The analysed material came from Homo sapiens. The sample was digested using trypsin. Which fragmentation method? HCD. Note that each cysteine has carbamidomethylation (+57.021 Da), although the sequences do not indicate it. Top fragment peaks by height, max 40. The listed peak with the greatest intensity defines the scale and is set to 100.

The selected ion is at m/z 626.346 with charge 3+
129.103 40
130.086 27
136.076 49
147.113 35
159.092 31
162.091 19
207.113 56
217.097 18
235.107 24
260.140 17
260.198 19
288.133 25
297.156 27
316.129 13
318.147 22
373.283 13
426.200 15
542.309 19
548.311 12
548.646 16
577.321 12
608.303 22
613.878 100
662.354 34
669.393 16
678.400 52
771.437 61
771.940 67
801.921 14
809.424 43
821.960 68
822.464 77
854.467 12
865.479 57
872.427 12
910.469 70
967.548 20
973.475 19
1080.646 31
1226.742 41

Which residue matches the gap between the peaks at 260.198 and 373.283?
The interval measures 113.085 and matches leucine or isoleucine (L/I), residue mass 113.084.

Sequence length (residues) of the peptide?
15 residues.

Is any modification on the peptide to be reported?
No, none to report.

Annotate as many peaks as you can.
y1 (147.113), y2 (260.198), y3 (373.283), y10 (1226.742), y10 2+ (613.878), y11 2+ (678.400), y12 2+ (771.437), y13 2+ (821.960), y13 3+ (548.311), y14 2+ (865.479), y14 3+ (577.321), b2 (235.107), b13 2+ (809.424), y1-H2O (129.103), y1-NH3 (130.086), y11-H2O 2+ (669.393), b2-H2O (217.097), b3-H2O (318.147), a2 (207.113), TW-CO internal (260.140), TW internal (288.133), WE internal (316.129), imm W (159.092), y13 3+ isotope (548.646), y12 2+ isotope (771.940), y13 2+ isotope (822.464)

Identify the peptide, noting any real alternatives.
FSTWEPTKRELELLK (99%)